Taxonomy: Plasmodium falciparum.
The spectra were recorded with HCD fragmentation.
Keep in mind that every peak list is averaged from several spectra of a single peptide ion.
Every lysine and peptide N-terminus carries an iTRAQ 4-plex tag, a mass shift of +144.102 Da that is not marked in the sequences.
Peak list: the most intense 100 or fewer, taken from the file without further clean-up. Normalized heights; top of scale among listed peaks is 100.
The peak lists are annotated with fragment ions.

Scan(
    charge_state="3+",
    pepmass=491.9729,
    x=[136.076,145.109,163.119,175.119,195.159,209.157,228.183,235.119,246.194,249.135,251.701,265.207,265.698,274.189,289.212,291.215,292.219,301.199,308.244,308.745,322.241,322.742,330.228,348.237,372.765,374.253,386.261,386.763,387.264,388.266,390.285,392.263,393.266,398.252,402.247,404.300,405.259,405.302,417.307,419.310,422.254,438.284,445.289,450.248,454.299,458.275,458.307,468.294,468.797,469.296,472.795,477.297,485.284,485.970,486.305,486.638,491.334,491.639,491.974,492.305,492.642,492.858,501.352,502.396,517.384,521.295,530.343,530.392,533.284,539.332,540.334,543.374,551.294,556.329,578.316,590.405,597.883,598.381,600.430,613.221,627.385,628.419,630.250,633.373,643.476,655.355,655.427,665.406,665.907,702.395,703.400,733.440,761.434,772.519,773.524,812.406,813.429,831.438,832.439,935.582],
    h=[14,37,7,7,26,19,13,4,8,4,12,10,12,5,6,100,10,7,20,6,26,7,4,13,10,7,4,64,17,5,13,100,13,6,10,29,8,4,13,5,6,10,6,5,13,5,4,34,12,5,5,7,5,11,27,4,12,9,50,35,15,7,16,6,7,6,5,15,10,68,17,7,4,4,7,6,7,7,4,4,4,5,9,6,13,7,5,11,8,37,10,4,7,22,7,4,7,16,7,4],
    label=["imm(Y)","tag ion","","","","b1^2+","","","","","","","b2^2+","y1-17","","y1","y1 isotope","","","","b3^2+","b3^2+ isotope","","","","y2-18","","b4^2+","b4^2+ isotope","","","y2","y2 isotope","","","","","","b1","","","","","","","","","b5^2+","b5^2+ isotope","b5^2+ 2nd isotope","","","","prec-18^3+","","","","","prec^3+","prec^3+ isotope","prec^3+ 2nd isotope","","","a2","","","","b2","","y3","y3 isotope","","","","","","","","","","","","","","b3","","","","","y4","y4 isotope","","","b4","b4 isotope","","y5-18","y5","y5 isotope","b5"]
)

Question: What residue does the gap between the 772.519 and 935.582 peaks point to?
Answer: Gap of 163.063 observed, consistent with residue mass 163.063 for tyrosine (Y).

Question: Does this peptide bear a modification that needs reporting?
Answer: No modifications to list.

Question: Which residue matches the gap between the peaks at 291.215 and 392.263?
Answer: The spacing comes out at 101.048. That corresponds to threonine (T), residue mass 101.048.

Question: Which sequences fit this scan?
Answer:
  KILEYFTK (0.99)

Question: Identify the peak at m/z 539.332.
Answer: The peak at m/z 539.332 is the ion y3, which here means the last 3 residues (FTK), charge 1+.

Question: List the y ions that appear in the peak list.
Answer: y1, y2, y3, y4 and y5.

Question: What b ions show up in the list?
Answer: b1, b2, b3, b4 and b5.